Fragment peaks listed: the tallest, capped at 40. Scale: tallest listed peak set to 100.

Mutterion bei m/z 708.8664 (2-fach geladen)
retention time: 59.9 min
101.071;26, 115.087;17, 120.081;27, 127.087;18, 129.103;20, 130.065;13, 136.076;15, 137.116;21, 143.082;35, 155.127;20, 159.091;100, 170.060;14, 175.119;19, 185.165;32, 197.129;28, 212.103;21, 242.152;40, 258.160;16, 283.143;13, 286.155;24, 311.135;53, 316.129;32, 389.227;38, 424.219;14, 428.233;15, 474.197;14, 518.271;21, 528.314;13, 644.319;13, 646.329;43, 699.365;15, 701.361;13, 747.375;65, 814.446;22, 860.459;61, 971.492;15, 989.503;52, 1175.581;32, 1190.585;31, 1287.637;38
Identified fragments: 155.127 y1, 389.227 y3, 518.271 y4, 646.329 y6, 747.375 y7, 860.459 y8, 989.503 y9, 143.082 b2, 242.152 b3, 428.233 b4, 1175.581 b11, 137.116 y1-H2O, 971.492 y9-H2O, 115.087 a2, 258.160 VW-CO internal, 286.155 VW internal, 316.129 WE internal, 120.081 imm. F, 159.091 imm. W
Top hit: AAVWEITGAEFSK[Label:13C(6)15N(2)] (99%)
Mods: a heavy SILAC label on K13
Elemental formula: C59[13C]6H97N13[15N]2O20
Calculated monoisotopic mass: 1415.7176 Da
Backbone bonds with an ion: 10 of 12
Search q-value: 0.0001
Source protein: DNA ligase 3 (LIG3, P49916)
Residues: 779-791
Taxon: Homo sapiens
Measured neutral mass: 1415.718 Da
Residues the ladder does not order: G8-A9

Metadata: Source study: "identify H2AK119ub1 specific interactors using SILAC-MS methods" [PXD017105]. Sample source (organism): Homo sapiens. Recorded for this sample: strain: HEK293T; material: nuclear extract pull-down; extract: mononucleosome pull-down, in-gel digest; bait: H2AK119ub1 mononucleosome and unmodified H2A mononucleosome mixed. Digestion of the proteins employed trypsin. Fragmentation was carried out by HCD, with Q Exactive as the instrument.